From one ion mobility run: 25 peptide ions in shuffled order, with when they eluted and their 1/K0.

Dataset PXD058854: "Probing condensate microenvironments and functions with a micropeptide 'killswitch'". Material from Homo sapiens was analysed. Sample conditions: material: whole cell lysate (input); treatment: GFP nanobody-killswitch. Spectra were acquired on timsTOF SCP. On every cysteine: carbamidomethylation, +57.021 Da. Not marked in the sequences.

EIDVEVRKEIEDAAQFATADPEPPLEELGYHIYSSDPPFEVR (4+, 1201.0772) RT 60.5 min; 1/K0 = 1.082
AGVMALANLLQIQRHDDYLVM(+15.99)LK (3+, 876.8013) RT 54.6 min; 1/K0 = 1.101
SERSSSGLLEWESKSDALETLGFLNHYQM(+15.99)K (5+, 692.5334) RT 49.1 min; 1/K0 = 0.894
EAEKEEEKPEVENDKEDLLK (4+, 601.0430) RT 19.4 min; 1/K0 = 0.908
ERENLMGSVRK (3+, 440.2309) RT 14.7 min; 1/K0 = 0.754
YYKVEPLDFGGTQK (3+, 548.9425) RT 33.6 min; 1/K0 = 0.815
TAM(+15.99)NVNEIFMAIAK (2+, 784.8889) RT 55.3 min; 1/K0 = 1.032
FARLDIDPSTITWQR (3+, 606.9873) RT 43.4 min; 1/K0 = 0.799
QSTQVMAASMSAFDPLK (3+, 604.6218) RT 46.8 min; 1/K0 = 0.913
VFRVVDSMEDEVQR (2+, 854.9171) RT 32.8 min; 1/K0 = 1.095
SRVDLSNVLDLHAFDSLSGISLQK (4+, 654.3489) RT 56.1 min; 1/K0 = 0.938
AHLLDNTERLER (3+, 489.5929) RT 20.6 min; 1/K0 = 0.804
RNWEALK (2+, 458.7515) RT 17.6 min; 1/K0 = 0.831
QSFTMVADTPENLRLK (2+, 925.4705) RT 38.0 min; 1/K0 = 1.169
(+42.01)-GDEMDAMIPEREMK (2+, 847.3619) RT 36.8 min; 1/K0 = 1.078
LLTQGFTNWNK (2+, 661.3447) RT 37.2 min; 1/K0 = 0.961
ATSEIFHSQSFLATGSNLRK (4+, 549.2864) RT 33.8 min; 1/K0 = 0.882
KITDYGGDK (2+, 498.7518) RT 11.7 min; 1/K0 = 0.830
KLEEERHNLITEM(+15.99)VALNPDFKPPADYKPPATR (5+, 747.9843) RT 42.9 min; 1/K0 = 0.987
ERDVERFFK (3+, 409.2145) RT 22.3 min; 1/K0 = 0.736
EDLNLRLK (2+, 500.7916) RT 25.6 min; 1/K0 = 0.857
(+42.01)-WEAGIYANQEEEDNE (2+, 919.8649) RT 18.7 min; 1/K0 = 1.067
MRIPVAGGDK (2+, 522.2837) RT 20.8 min; 1/K0 = 0.841
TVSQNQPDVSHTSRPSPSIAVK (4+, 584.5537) RT 20.2 min; 1/K0 = 0.918
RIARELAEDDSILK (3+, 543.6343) RT 25.8 min; 1/K0 = 0.864